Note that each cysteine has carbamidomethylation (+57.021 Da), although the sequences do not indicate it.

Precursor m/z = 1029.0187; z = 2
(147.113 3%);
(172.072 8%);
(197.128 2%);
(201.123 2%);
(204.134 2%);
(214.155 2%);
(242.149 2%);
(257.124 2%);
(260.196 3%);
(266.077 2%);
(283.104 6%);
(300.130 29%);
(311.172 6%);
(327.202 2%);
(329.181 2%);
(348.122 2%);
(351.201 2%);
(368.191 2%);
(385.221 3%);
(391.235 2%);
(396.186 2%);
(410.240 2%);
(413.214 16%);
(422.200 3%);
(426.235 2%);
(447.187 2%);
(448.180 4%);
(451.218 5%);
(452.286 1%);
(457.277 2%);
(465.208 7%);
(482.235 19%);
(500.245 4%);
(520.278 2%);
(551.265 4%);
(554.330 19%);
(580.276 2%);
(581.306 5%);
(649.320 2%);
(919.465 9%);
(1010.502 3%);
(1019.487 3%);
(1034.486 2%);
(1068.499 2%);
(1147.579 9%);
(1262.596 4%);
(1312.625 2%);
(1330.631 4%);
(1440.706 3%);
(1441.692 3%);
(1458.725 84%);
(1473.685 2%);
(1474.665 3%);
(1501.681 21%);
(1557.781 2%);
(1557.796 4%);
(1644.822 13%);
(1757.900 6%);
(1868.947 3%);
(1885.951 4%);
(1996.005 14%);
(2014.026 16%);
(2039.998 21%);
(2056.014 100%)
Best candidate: [Carbamyl]-QQISVPVDIDNREEMLK [high, 90%]
Theoretical neutral mass: 2056.0259 Da | Share of listed intensity explained: 50% | Bonds covered: 14 of 16 | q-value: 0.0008 | Protein match: T-complex protein 1 subunit gamma (NEMVEDRAFT_v1g237354, A7SLL4) | Protein positions: 135-151 | Species: Nematostella vectensis | Residues whose order the peaks leave open: P6-V7, N11-R12
Matched peaks: 147.113 [y1] | 260.196 [y2] | 391.235 [y3] | 520.278 [y4] | 649.320 [y5] | 919.465 [y7] | 1034.486 [y8] | 1147.579 [y9] | 1262.596 [y10] | 1458.725 [y12] | 1557.796 [y13] | 1644.822 [y14] | 1757.900 [y15] | 1885.951 [y16] | 172.072 [b1] | 300.130 [b2] | 413.214 [b3] | 500.245 [b4] | 1440.706 [y12-H2O] | 1441.692 [y12-NH3] | 1868.947 [y16-NH3] | 283.104 [b2-NH3] | 396.186 [b3-NH3] | 482.235 [b4-H2O] | 581.306 [b5-H2O] | 385.221 [a3] | 197.128 [VP internal] | 201.123 [IS internal] | 214.155 [QI-CO internal] | 242.149 [QI internal] | 311.172 [QIS-H2O internal] | 329.181 [QIS internal]

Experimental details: Taxonomy: Nematostella vectensis. The protein sample was treated with trypsin for digestion. Instrument of acquisition: Q Exactive. The peak lists were processed by MaxQuant, which moves fragments of known charge to their 1+ m/z.